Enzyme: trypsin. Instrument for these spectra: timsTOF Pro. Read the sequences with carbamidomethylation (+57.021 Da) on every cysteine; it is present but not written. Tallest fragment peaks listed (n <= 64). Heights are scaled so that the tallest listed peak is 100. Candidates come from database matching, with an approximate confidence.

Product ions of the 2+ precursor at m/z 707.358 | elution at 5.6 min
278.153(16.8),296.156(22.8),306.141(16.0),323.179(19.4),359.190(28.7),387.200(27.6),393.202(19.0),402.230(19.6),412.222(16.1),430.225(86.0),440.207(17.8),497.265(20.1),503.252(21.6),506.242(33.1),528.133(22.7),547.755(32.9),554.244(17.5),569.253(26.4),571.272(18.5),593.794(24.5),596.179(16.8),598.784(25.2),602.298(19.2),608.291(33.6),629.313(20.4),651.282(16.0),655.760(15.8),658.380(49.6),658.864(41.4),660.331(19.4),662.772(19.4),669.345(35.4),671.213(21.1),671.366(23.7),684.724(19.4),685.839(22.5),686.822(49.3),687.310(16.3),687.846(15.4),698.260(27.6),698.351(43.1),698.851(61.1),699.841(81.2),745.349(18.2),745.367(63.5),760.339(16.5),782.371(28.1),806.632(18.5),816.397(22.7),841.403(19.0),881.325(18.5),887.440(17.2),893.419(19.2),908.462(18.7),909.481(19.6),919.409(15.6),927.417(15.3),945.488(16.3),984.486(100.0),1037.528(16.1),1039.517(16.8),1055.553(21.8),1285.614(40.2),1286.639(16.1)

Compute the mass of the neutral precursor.
1412.701 Da [(m/z − 1.00728) × 2].

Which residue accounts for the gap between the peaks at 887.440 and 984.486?
Measured gap 97.046 versus residue mass 97.053: a match to proline (P).

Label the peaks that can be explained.
m/z 506.242: y4
m/z 745.367: y7 +PAA
m/z 816.397: y8 +A
m/z 887.440: y9 +A
m/z 984.486: y10 +P
m/z 1285.614: y13 +TEA
m/z 359.190: b3 +KTE
m/z 430.225: b4 +A
m/z 669.345: b7 +PAA
m/z 908.462: b10 +PAA
m/z 1037.528: b11 +Q[Deamidated]
m/z 412.222: b4-H2O
m/z 402.230: a4
m/z 698.351: precursor-H2O++
m/z 698.851: precursor-NH3++

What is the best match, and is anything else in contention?
KTEAPAAPAAQ[Deamidated]ETK, 95%